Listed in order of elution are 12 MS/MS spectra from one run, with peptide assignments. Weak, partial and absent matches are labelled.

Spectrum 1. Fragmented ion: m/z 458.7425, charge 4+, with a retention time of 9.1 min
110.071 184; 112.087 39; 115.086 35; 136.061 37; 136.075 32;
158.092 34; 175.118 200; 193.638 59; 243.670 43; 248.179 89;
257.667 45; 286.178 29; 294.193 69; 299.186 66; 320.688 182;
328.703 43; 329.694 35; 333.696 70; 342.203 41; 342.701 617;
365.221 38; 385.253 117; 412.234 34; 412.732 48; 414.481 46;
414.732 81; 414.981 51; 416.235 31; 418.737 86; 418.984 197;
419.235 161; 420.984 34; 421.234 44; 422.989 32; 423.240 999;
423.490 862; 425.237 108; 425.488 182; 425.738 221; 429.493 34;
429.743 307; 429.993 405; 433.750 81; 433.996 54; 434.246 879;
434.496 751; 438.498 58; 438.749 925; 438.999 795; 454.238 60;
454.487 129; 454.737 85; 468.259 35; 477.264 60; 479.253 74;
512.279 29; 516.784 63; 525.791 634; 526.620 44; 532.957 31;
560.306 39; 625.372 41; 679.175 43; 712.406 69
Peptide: (tmt)-RQTS(ph)PSHSTRPIR, 85%; alternatively (tmt)-RQT(ph)SPSHSTRPIR, 10%
Matched peaks, assuming the first: 434.246 [precursor-H3PO4++++], 434.496 [precursor-H3PO4++++ M+1], 525.791 [y9++], 342.701 [b4-H3PO4++], 175.118 [y1], 110.071 [imm H], 454.487 [precursor-NH3++++], 385.253 [y3], 425.237 [y7-NH3++], 454.737 [precursor-NH3++++ M+1], 433.750 [y7++], 712.406 [y6-NH3], 299.186 [b3-H2O++], 516.784 [y9-H2O++], 477.264 [y8++], 454.238 [precursor-H2O++++], 193.638 [b1++], 257.667 [b2++], 625.372 [y5-NH3], 560.306 [y10-H3PO4++], 112.087 [imm R-NH3], 365.221 [y6++], 468.259 [y8-H2O++], 158.092 [y1-NH3]

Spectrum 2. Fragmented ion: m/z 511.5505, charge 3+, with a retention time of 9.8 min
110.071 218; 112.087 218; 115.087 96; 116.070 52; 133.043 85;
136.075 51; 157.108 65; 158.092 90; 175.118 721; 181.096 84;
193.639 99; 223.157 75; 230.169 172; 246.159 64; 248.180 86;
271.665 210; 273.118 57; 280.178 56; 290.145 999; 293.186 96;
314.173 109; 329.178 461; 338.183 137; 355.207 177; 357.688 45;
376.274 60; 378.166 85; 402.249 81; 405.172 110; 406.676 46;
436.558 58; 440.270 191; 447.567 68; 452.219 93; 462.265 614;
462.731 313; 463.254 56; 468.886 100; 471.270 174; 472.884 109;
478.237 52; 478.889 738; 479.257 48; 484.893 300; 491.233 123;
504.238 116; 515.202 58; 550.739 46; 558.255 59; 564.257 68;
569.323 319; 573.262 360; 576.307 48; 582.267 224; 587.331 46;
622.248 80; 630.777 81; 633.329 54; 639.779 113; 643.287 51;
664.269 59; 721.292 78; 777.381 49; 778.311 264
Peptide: (tmt)-RSS(ph)DGGC(cam)VDDR, 75%; alternatively (tmt)-RS(ph)SDGGC(cam)VDDR, 25%
Matched peaks, assuming the first: 290.145 [y2], 478.889 [precursor-H3PO4+++], 175.118 [y1], 329.178 [b4-H3PO4++], 573.262 [b9-H3PO4++], 778.311 [y7], 112.087 [imm R-NH3], 271.665 [b3-H3PO4++], 230.169 [tag ion], 504.238 [y4], 405.172 [y3], 193.639 [b1++], 158.092 [y1-NH3], 133.043 [imm C(cam)], 378.166 [b4++], 630.777 [b10-H3PO4++], 622.248 [b9++], 721.292 [y6], 157.108 [y1-H2O], 664.269 [y5], 515.202 [b7++], 273.118 [y2-NH3], 406.676 [b5++], 357.688 [b5-H3PO4++]

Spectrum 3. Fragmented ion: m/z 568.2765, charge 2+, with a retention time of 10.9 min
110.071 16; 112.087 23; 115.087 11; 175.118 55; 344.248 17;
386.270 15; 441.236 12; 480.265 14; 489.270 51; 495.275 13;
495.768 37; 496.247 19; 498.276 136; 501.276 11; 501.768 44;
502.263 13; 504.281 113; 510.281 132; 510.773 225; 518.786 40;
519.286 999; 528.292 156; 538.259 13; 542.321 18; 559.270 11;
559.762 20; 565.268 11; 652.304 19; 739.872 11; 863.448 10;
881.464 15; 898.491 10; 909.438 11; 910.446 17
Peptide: (tmt)-RSS(ph)FSSR, 70%; alternatively (tmt)-RS(ph)SFSSR, 15%; alternatively (tmt)-RSSFSS(ph)R, 5%; alternatively (tmt)-RSSFS(ph)SR, 5%
Matched peaks, assuming the first: 519.286 [precursor-H3PO4++], 175.118 [y1], 112.087 [imm R-NH3], 559.762 [precursor-NH3++], 652.304 [y6-H3PO4], 496.247 [y4], 542.321 [b3-H3PO4], 386.270 [b1], 565.268 [y5-H3PO4], 559.270 [precursor-H2O++], 863.448 [b6-H3PO4]

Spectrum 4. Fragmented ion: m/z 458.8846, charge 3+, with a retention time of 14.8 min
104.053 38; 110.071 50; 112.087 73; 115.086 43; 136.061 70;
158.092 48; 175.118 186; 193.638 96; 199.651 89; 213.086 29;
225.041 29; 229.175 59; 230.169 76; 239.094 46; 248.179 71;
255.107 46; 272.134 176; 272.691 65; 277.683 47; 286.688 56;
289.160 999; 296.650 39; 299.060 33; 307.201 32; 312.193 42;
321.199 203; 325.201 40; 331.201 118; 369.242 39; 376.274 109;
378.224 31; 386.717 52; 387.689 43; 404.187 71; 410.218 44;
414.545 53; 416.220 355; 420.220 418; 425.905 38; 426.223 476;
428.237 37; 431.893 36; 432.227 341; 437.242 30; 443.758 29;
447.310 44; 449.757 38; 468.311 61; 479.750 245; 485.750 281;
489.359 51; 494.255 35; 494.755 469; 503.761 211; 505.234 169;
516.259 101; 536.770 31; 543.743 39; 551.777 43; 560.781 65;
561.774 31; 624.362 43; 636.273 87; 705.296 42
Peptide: (tmt)-RVSS(ph)MTDNR, 85%; alternatively (tmt)-RVS(ph)SMTDNR, 15%
Matched peaks, assuming the first: 289.160 [y2], 426.223 [precursor-H3PO4+++], 494.755 [b7-H3PO4++], 321.199 [b4-H3PO4++], 175.118 [y1], 272.134 [y2-NH3], 505.234 [y4], 193.638 [b1++], 636.273 [y5], 230.169 [tag ion], 112.087 [imm R-NH3], 404.187 [y3], 468.311 [b2-NH3], 286.688 [b3++], 386.717 [b5-H3PO4++], 158.092 [y1-NH3], 277.683 [b3-H2O++], 551.777 [b8-H3PO4++], 705.296 [y6-H3PO4], 543.743 [b7++], 104.053 [imm M], 437.242 [b6-H3PO4++]

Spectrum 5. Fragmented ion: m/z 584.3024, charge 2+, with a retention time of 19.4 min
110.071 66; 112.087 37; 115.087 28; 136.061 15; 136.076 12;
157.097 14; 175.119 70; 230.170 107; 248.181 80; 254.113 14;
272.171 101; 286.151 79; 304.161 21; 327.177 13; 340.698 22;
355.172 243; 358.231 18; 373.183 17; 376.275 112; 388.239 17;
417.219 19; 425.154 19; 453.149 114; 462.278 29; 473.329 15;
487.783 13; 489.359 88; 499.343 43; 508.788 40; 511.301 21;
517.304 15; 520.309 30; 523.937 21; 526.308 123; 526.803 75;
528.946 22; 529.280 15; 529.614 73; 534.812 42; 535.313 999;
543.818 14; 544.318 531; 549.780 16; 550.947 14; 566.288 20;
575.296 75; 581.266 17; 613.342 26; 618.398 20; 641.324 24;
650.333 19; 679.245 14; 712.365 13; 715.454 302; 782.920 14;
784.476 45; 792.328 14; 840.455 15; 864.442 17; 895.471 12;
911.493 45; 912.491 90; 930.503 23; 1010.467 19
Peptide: (ac)-SRS(ph)PELK(tmt), 99%
Matched peaks: 535.313 [precursor-H3PO4++], 715.454 [y4], 355.172 [b3-H3PO4], 453.149 [b3], 376.275 [y1], 230.170 [tag ion], 489.359 [y2], 286.151 [b2], 575.296 [precursor-H2O++], 784.476 [y5-H3PO4], 112.087 [imm R-NH3], 618.398 [y3], 425.154 [a3], 358.231 [y4++], 581.266 [b5-H3PO4], 864.442 [y5-H2O], 792.328 [b6], 679.245 [b5]

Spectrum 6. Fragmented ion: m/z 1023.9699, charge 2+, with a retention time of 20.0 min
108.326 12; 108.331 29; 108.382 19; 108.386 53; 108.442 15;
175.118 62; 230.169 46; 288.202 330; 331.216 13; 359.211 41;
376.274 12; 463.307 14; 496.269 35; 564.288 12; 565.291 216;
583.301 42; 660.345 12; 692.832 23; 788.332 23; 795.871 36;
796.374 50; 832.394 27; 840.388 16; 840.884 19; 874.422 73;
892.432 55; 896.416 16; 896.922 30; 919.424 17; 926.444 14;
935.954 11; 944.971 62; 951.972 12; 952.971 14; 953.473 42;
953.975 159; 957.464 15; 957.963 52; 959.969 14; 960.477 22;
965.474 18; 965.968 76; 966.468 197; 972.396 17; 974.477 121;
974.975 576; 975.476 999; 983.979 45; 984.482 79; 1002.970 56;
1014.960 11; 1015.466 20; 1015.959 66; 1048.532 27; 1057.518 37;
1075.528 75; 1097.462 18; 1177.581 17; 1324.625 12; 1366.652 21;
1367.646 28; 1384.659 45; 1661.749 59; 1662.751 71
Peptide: (tmt)-EHS(ph)PPDSRPNMSDLR, 98%
Matched peaks: 975.476 [precursor-H3PO4++ M+1], 974.975 [precursor-H3PO4++], 288.202 [y2], 565.291 [b3-H3PO4], 1075.528 [y9], 874.422 [b6-H3PO4], 1662.751 [b13-H3PO4 M+1], 175.118 [y1], 1661.749 [b13-H3PO4], 796.374 [y14-H3PO4++ M+1], 230.169 [tag ion], 1384.659 [y12], 359.211 [b1], 1057.518 [y9-H2O], 795.871 [y14-H3PO4++], 496.269 [b2], 1367.646 [y12-H2O M+1], 832.394 [y7], 692.832 [y12++], 1366.652 [y12-H2O], 1015.466 [precursor-H2O++ M+1], 972.396 [b6], 331.216 [a1], 1014.960 [precursor-H2O++]

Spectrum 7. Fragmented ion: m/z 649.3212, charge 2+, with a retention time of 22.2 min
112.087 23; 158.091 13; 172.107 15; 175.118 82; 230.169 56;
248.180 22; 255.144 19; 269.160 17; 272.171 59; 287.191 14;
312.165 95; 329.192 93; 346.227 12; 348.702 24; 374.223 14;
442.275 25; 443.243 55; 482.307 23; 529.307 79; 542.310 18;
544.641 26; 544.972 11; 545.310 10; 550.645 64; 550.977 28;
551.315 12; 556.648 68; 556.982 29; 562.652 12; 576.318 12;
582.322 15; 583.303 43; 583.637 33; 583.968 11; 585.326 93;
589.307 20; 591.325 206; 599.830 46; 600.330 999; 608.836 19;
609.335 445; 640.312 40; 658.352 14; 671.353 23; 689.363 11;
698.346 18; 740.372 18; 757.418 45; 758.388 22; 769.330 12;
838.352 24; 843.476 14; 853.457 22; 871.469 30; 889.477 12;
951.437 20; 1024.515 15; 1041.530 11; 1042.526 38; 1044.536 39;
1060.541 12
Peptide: (tmt)-GSS(ph)VESLPGR, 95%
Matched peaks: 600.330 [precursor-H3PO4++], 312.165 [y3-NH3], 329.192 [y3], 175.118 [y1], 529.307 [y5], 230.169 [tag ion], 443.243 [b3-H3PO4], 757.418 [y7], 640.312 [precursor-H2O++], 871.469 [b7-H3PO4], 442.275 [y4], 838.352 [b6-H2O], 671.353 [b5-H3PO4], 112.087 [imm R-NH3], 758.388 [b6-H3PO4], 951.437 [b7-H2O], 542.310 [b4-H3PO4], 658.352 [y6], 374.223 [b2], 287.191 [b1], 158.091 [y1-NH3], 769.330 [b5], 346.227 [a2]

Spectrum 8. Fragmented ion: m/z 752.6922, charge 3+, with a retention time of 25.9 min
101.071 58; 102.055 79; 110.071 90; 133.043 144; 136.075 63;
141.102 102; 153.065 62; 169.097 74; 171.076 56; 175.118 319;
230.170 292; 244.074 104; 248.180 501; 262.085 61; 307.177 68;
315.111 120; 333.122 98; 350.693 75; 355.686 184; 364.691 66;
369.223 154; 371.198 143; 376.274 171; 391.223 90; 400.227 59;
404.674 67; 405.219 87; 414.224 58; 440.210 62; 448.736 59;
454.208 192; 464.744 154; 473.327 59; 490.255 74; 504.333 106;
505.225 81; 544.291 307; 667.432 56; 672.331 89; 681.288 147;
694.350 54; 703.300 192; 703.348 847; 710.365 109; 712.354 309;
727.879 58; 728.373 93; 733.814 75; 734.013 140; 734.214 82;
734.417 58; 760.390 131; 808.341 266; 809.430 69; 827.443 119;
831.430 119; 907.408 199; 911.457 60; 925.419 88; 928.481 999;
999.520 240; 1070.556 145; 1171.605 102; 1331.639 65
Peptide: (tmt)-SSAS(ph)PSVC(cam)TAAPANTEQIR, 80%; alternatively (tmt)-S(ph)SASPSVC(cam)TAAPANTEQIR, 10%; alternatively (tmt)-SS(ph)ASPSVC(cam)TAAPANTEQIR, 10%
Matched peaks, assuming the first: 928.481 [y8], 175.118 [y1], 544.291 [b4-H3PO4], 230.170 [tag ion], 808.341 [b6-H2O], 999.520 [y9], 907.408 [b7-H2O], 464.744 [y8++], 1070.556 [y10], 133.043 [imm C(cam)], 760.390 [y6], 315.111 [internal C(cam)TA-H2O], 827.443 [b7-H3PO4], 831.430 [y7], 1171.605 [y11], 333.122 [internal C(cam)TA], 728.373 [b6-H3PO4], 925.419 [b7], 102.055 [imm E], 1331.639 [y12], 911.457 [y8-NH3], 101.071 [imm Q]

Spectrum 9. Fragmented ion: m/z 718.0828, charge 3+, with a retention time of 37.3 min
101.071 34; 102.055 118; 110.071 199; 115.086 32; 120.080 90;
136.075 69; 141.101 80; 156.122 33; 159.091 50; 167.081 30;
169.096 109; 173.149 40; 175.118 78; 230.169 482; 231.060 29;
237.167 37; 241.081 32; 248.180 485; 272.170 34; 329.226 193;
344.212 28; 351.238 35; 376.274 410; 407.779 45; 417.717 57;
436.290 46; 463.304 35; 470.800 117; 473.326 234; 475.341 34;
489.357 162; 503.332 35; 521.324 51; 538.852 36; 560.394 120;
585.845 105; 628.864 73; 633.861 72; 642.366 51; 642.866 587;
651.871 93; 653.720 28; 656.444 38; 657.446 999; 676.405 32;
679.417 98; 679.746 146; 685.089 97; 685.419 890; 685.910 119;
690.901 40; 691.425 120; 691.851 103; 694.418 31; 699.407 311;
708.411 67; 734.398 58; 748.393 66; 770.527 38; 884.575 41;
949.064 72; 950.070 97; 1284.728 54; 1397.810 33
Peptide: (tmt)-NK(tmt)LGS(ph)TENIPALK(tmt), 95%
Matched peaks: 657.446 [y4], 685.419 [precursor-H3PO4+++], 642.866 [b8-H3PO4++], 230.169 [tag ion], 376.274 [y1], 699.407 [b9-H3PO4++], 329.226 [y4++], 489.357 [y2], 560.394 [y3], 102.055 [imm E], 470.800 [b5-H3PO4++], 169.096 [internal PA], 585.845 [b7-H3PO4++], 691.851 [b8++], 141.101 [internal PA-CO], 748.393 [b9++], 1284.728 [b8-H3PO4], 521.324 [b6-H3PO4++], 436.290 [b4++], 407.779 [b3++], 884.575 [y6], 770.527 [y5], 351.238 [b2++], 1397.810 [b9-H3PO4], 344.212 [b1]

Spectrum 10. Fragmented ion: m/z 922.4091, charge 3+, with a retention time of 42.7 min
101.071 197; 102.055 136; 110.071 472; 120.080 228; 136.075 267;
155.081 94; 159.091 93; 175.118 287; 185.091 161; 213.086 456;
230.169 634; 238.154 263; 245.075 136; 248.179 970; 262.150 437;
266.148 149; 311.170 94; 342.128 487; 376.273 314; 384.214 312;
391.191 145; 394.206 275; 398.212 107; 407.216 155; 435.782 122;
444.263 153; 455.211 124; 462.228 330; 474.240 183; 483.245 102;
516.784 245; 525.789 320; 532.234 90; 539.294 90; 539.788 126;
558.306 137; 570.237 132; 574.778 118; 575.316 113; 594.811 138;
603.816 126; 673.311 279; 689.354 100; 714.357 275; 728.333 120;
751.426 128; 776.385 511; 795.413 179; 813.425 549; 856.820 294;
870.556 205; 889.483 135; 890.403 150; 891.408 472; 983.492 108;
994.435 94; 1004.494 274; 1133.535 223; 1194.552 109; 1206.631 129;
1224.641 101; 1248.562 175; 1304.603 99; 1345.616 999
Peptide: (tmt)-VDNSS(ph)VTS(ph)LQPDELDSNIAESR, 30%; alternatively (tmt)-VDNS(ph)SVTS(ph)LQPDELDSNIAESR, 25%; alternatively (tmt)-VDNSS(ph)VT(ph)SLQPDELDSNIAESR, 20%; alternatively (tmt)-VDNS(ph)SVT(ph)SLQPDELDSNIAESR, 15%
Matched peaks, assuming the first: 1345.616 [y12], 230.169 [tag ion], 813.425 [b6-H3PO4], 776.385 [y7], 342.128 [internal PDE], 891.408 [y8], 262.150 [y2], 462.228 [y4], 175.118 [y1], 673.311 [y12++], 714.357 [b5-H3PO4], 1004.494 [y9], 1133.535 [y10], 101.071 [imm Q], 1248.562 [y11], 444.263 [b2], 391.191 [y3], 558.306 [b3], 102.055 [imm E], 570.237 [internal PDELD], 455.211 [internal PDEL], 728.333 [y13-H2O++], 575.316 [y5], 1194.552 [b9-H3PO4], 689.354 [y6], 994.435 [b7-H2O]

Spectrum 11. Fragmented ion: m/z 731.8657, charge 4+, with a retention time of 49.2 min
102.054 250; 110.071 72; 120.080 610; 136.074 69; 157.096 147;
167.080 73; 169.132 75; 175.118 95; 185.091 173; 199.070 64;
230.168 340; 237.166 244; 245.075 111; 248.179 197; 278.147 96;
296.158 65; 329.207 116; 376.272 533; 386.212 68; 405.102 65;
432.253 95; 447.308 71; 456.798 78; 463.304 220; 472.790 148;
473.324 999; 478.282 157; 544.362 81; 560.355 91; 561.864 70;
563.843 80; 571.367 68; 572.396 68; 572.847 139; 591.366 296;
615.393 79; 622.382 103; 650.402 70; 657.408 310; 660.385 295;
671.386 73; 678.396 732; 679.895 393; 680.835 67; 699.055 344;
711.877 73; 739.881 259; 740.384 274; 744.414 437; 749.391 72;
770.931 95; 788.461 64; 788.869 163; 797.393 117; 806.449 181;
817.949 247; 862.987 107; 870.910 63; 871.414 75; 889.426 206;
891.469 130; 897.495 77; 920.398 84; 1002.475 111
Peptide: (tmt)-TFLSPPTLM(ox)DGPPRLS(ph)PQFMGPGR, 90%
Matched peaks: 678.396 [b4], 120.080 [imm F], 230.168 [tag ion], 591.366 [b3], 660.385 [b4-H2O], 740.384 [y14-H3PO4++ M+1], 739.881 [y14-H3PO4++], 889.426 [y8], 788.869 [y14++], 478.282 [b2], 797.393 [y15-H3PO4++], 278.147 [internal PPT-H2O], 175.118 [y1], 871.414 [y16-H3PO4++ M+1], 650.402 [a4], 386.212 [y4], 296.158 [internal PPT], 870.910 [y16-H3PO4++]

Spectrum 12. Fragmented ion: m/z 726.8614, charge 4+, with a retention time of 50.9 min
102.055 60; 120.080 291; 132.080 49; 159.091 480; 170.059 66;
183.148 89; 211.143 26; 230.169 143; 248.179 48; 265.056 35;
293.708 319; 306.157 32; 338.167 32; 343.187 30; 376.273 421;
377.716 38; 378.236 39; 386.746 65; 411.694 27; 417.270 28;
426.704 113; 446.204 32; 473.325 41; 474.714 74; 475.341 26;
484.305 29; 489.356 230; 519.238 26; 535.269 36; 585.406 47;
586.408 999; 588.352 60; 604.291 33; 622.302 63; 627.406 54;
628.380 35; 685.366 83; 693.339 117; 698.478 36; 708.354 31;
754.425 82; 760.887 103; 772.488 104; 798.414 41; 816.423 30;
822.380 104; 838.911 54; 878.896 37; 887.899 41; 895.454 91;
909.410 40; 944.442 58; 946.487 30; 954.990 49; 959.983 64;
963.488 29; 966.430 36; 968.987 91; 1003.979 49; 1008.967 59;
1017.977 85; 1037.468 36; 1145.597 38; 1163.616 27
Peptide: (tmt)-SSMSAESGAGS(ph)K(tmt)SS(ph)LFWPLK(tmt), 50%; alternatively (tmt)-SSMSAESGAGS(ph)K(tmt)S(ph)SLFWPLK(tmt), 40%; alternatively (tmt)-SSMSAESGAGSK(tmt)S(ph)S(ph)LFWPLK(tmt), 10%
Matched peaks, assuming the first: 586.408 [y3], 159.091 [imm W], 376.273 [y1], 293.708 [y3++], 120.080 [imm F], 489.356 [y2], 230.169 [tag ion], 693.339 [b5], 822.380 [b6], 772.488 [y4], 760.887 [b12-H3PO4++], 183.148 [internal PL-CO], 1017.977 [b16-H3PO4++], 386.746 [y4++], 622.302 [b4], 102.055 [imm E], 944.442 [b15-H3PO4++], 887.899 [b14-H3PO4++], 909.410 [b7], 378.236 [y4-NH3++], 1037.468 [b9], 966.430 [b8], 535.269 [b3], 604.291 [b4-H2O], 211.143 [internal PL]

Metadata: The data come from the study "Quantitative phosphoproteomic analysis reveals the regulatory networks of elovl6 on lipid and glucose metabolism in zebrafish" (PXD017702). The sample comes from Danio rerio. Liver lysis in 8 M urea, trypsin digestion, TMT labelling and pooling, high-pH reverse-phase fractionation into 6 fractions, IMAC phosphopeptide enrichment; nanoLC (EASY-nLC 1000) Q Exactive Plus DDA, HCD. Sample conditions: material: liver; extract: IMAC phosphopeptide enrichment; tmt mix: wild type and elovl6 knockout livers. For digestion, trypsin was used. Fragmentation was carried out by HCD, with Q Exactive Plus as the instrument.